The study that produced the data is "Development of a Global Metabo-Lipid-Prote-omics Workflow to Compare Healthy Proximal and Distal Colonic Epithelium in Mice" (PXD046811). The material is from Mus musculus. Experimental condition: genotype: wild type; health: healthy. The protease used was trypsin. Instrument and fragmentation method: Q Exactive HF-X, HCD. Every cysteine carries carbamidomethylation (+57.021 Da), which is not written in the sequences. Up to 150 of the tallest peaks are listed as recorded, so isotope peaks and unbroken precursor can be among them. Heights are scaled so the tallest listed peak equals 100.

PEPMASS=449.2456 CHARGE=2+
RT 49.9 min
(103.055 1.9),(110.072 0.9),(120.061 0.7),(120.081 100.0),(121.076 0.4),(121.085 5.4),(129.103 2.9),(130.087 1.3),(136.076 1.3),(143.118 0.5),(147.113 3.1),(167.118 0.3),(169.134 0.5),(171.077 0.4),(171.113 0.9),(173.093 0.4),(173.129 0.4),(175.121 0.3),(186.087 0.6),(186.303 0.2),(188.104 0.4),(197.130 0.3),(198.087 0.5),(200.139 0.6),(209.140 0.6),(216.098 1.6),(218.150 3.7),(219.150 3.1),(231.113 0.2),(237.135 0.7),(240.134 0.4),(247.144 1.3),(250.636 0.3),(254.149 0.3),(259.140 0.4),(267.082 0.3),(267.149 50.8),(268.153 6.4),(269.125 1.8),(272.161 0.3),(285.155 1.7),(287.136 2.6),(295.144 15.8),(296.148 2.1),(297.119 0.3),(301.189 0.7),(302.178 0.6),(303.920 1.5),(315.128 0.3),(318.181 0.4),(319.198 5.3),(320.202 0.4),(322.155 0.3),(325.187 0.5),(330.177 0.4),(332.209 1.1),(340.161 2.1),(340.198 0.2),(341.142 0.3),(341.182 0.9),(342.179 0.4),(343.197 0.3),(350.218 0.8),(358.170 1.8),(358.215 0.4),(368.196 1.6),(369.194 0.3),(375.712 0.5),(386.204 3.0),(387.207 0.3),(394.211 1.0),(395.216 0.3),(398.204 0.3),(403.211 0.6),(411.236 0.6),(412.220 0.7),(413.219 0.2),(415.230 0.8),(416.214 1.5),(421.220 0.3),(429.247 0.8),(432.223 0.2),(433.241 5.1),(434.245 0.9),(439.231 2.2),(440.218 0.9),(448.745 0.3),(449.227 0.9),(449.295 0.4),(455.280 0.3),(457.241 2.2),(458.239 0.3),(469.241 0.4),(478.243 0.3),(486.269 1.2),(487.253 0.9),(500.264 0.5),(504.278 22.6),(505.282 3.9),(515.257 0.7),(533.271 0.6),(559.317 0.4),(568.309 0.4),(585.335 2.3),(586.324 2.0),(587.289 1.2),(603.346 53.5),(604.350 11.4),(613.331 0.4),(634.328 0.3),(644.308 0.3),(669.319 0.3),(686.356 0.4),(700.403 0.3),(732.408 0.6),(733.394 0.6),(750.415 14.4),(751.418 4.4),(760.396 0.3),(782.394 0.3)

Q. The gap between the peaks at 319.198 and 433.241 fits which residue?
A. Difference 114.043, in line with asparagine (N) (residue mass 114.043).

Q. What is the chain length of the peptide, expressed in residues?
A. Number of residues: 8.

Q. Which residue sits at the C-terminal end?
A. The residue is lysine (K).

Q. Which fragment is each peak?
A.
147.113  y1
218.150  y2
319.198  y3
433.241  y4
504.278  y5
603.346  y6
302.178  y6^2+
750.415  y7
375.712  y7^2+
295.144  b2
394.211  b3
129.103  y1-H2O
130.087  y1-NH3
200.139  y2-H2O
301.189  y3-H2O
415.230  y4-H2O
416.214  y4-NH3
486.269  y5-H2O
487.253  y5-NH3
585.335  y6-H2O
586.324  y6-NH3
732.408  y7-H2O
733.394  y7-NH3
267.149  a2
143.118  internal VA-CO
171.113  internal VA
173.093  internal TA
186.087  internal AN
188.104  internal NT-CO
198.087  internal NT-H2O
216.098  internal NT
219.150  internal FV-CO
247.144  internal FV
269.125  internal ANT-H2O
285.155  internal VAN
287.136  internal ANT
318.181  internal FVA
358.170  internal ANTA
386.204  internal VANT
432.223  internal FVAN
120.081  Imm-F
121.085  Imm-F M+1
268.153  a2 M+1
296.148  b2 M+1
320.202  y3 M+1
387.207  internal VANT M+1
395.216  b3 M+1
434.245  y4 M+1
505.282  y5 M+1
604.350  y6 M+1
751.418  y7 M+1

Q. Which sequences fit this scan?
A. {"FFVANTAK": 0.99}

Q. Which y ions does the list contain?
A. y1, y2, y3, y4, y5, y6 and y7.

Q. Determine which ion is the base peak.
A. The signal at m/z 120.081 is annotated Imm-F: the immonium ion of phenylalanine.

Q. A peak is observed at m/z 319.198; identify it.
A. The peak at m/z 319.198 is the ion y3, which here means the last 3 residues (TAK), charge 1+.

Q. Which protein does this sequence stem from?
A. Succinate--CoA ligase [GDP-forming] subunit beta, mitochondrial (Suclg2, Q9Z2I8), residues 60 to 67.